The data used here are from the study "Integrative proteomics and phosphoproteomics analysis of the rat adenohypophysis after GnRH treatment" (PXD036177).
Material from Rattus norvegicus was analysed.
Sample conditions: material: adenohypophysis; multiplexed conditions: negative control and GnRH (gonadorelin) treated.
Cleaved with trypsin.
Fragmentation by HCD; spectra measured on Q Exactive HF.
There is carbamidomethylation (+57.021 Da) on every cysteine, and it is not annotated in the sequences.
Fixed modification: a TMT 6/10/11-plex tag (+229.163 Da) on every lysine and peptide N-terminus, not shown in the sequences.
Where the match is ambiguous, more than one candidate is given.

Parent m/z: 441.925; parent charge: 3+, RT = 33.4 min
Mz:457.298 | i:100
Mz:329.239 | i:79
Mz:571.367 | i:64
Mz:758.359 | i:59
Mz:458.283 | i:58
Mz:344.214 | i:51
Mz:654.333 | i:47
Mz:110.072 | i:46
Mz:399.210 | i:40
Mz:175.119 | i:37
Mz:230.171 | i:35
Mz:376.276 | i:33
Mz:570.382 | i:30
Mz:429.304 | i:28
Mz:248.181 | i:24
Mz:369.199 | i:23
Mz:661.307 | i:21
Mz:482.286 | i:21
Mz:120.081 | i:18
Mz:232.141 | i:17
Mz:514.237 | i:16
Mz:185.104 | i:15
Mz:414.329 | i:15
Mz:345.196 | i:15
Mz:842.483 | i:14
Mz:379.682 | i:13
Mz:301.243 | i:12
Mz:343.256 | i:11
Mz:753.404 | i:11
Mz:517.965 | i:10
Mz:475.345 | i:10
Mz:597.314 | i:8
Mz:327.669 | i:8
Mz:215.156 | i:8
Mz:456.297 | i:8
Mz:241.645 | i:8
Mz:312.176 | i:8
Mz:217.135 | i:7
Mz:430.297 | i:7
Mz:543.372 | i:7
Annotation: 571.367 (b_3), 458.283 (b_2), 654.333 (y_6), 110.072 (imm H), 175.119 (y_1), 230.171 (cleaved tag), 369.199 (y_3), 482.286 (y_4), 232.141 (y_2), 185.104 (y_3²⁺), 345.196 (b_1), 842.483 (b_6), 753.404 (y_7), 597.314 (y_5), 327.669 (y_6²⁺), 241.645 (y_4²⁺), 543.372 (a_3)
Sequences that fit:
1. DLLVGDLHGR | near certain
Formula: C55[13C]4H99N16[15N]O17; Explained intensity: 42%